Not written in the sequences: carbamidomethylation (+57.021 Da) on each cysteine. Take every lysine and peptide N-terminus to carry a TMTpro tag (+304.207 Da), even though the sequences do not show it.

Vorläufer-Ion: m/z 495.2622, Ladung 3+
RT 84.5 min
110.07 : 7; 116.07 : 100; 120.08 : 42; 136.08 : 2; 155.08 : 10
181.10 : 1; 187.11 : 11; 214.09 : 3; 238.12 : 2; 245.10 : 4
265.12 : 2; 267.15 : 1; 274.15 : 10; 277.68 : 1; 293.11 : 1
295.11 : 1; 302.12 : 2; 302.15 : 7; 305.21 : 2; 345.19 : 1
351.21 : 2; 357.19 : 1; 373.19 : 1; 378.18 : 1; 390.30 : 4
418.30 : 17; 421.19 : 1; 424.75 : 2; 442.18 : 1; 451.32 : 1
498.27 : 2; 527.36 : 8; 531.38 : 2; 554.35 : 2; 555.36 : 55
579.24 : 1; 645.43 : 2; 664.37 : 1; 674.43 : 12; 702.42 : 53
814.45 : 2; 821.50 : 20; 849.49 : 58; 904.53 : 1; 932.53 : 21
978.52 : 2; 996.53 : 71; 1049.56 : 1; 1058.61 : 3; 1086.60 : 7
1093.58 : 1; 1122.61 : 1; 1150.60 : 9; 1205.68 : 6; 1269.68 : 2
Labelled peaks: 110.07 imm H | 116.07 y1 | 120.08 imm F | 155.08 internal PG | 187.11 y2 | 245.10 internal M(+15.99)P | 295.11 internal FM(+15.99) | 302.12 internal M(+15.99)PG | 302.15 internal PGF | 305.21 tag ion | 373.19 y4-H2O | 390.30 a1 | 418.30 b1 | 442.18 internal FFM(+15.99) | 527.36 a2 | 555.36 b2 | 579.24 internal HFFM(+15.99) | 674.43 a3 | 702.42 b3 | 821.50 a4 | 849.49 b4 | 932.53 b5-CH4SO | 978.52 b5-H2O | 996.53 b5 | 1086.60 b7-CH4SO | 1093.58 b6 | 1122.61 a7 | 1150.60 b7
Peptide matches:
1. LHFFM(+15.99)PGFAP | very strong
PTMs: oxidation on M5 | Elemental formula: C67[13C]7H103N13[15N]2O15S | Precursor mass error: -0.4 ppm | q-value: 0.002 | Peptide ends: one end was not made by the enzyme | Residues the ladder does not order: none

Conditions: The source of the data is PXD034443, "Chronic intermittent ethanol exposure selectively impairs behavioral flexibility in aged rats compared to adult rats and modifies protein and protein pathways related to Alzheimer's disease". The sample derives from Rattus norvegicus. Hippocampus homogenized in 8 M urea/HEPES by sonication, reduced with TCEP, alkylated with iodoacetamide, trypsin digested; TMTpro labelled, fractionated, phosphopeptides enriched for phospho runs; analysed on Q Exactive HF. Peptides were produced with trypsin as the protease. Acquisition instrument: Q Exactive HF.